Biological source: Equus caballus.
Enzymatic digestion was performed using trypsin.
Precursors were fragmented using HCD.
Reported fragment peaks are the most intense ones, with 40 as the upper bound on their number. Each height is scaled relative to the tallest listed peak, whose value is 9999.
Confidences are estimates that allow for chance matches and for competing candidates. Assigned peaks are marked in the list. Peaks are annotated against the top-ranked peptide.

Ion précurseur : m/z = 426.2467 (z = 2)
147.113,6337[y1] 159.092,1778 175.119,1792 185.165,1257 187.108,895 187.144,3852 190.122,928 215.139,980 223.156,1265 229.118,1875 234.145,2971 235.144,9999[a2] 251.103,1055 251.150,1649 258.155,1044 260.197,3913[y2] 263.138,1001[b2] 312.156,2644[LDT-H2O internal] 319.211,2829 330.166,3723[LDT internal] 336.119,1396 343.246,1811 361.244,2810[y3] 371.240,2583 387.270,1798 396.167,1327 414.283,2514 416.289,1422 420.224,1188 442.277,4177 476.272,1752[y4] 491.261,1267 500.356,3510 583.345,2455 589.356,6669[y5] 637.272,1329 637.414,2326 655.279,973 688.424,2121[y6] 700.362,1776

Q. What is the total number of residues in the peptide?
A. Residues: 7.

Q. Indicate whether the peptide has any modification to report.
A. The answer is no.

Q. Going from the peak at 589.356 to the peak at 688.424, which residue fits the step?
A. The step is 99.068; valine (V) has residue mass 99.068 and matches it.

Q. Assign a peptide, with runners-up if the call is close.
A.
#1 YVLDTLK (99%)

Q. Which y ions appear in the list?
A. y1, y2, y3, y4, y5 and y6.

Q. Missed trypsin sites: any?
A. Missed sites: 0.